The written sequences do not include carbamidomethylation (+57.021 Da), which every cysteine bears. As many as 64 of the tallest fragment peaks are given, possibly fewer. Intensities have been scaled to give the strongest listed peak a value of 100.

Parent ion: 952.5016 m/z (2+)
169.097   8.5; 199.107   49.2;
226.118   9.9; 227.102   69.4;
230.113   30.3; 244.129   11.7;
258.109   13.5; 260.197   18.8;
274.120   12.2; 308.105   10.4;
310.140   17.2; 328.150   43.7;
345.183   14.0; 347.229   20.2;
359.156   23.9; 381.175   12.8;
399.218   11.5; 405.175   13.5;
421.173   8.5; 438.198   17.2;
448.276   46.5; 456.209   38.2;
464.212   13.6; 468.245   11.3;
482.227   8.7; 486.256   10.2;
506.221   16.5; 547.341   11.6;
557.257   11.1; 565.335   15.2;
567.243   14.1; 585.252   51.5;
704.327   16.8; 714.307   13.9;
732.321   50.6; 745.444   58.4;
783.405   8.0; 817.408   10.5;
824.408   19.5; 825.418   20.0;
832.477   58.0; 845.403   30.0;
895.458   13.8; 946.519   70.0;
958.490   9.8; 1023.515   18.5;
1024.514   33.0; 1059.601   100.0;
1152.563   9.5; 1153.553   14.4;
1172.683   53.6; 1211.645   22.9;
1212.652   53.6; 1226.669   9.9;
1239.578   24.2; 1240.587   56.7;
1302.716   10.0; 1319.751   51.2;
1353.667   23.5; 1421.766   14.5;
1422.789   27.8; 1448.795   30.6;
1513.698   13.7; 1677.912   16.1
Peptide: PETQEFILNSPTVTSIK
How sure: 0.99
Mods: none
Formula: C85H138N20O29
Calculated mass: 1902.9939 Da
Mass error: -2.7 ppm
Matched intensity: 70%
Backbone bonds with an ion: 13 of 16
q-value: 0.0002
Observed mass: 1902.989 Da
Peptide ends: one end was not made by the enzyme
Residues the ladder does not order: P1-E2, P11-T12, I16-K17
Peaks accounted for: 199.11 is a(2), 227.10 is b(2), 230.11 is int TQ, 258.11 is int QE, 260.20 is y(2), 310.14 is b(3)-H2O, 328.15 is b(3), 347.23 is y(3), 359.16 is int ETQ, 405.18 is int QEF, 438.20 is b(4)-H2O, 448.28 is y(4), 456.21 is b(4), 486.26 is int PTVTS, 506.22 is int TQEF, 547.34 is y(5), 557.26 is a(5), 567.24 is b(5)-H2O, 585.25 is b(5), 704.33 is a(6), 714.31 is b(6)-H2O, 732.32 is b(6), 745.44 is y(7), 817.41 is a(7), 832.48 is y(8), 845.40 is b(7), 895.46 is y(16)-NH3++, 946.52 is y(9), 958.49 is b(8), 1059.60 is y(10), 1172.68 is y(11), 1239.58 is b(11)-NH3, 1302.72 is y(12)-NH3, 1319.75 is y(12), 1448.80 is y(13), 1677.91 is y(15)

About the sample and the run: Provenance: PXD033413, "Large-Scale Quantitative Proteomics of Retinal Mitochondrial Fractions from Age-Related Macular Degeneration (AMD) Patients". The sample derives from Homo sapiens. Sample conditions: material: retinal pigment epithelium, organelle-enriched fraction; clinical group: no AMD (Minnesota Grading System stage 1). Protease: trypsin. Which instrument? Orbitrap Fusion Lumos.